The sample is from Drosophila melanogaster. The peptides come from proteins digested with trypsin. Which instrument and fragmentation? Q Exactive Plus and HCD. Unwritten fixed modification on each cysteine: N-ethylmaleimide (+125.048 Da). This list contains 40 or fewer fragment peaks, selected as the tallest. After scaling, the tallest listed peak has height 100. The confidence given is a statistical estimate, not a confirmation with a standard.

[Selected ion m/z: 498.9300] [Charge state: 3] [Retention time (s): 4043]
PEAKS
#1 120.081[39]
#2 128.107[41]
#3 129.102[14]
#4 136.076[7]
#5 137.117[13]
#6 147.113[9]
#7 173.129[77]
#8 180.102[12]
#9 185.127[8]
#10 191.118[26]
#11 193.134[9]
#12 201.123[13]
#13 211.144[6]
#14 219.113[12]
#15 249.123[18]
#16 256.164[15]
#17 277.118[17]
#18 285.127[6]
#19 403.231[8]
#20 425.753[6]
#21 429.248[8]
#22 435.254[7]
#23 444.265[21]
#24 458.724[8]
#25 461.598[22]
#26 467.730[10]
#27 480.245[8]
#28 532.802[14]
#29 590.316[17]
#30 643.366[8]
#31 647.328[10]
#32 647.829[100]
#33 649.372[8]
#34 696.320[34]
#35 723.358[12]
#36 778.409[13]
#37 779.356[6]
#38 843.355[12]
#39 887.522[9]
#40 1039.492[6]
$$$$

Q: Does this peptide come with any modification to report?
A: Yes, it has a heavy SILAC label on R7 and a heavy SILAC label on R13.

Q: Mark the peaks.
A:
647.829	y11^2
173.129	a2
590.316	y10^2
256.164	y2
532.802	y9^2
201.123	b2
185.127	y1
425.753	y7^2

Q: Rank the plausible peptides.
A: SIDDVDR[Label:13C(6)15N(4)]SIVEAR[Label:13C(6)15N(4)] - 99%

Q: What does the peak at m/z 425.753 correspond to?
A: The peak at m/z 425.753 is the ion y7^2, which here means the last 7 residues (RSIVEAR), charge 2+.

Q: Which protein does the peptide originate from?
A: Stromal interaction molecule homolog (Stim, P83094), residues 467 to 479; number of other genes with the same peptide: 2.

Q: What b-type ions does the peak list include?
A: b2.

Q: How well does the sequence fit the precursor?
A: Compared with the calculated m/z (498.9269), the error amounts to +6.2 ppm.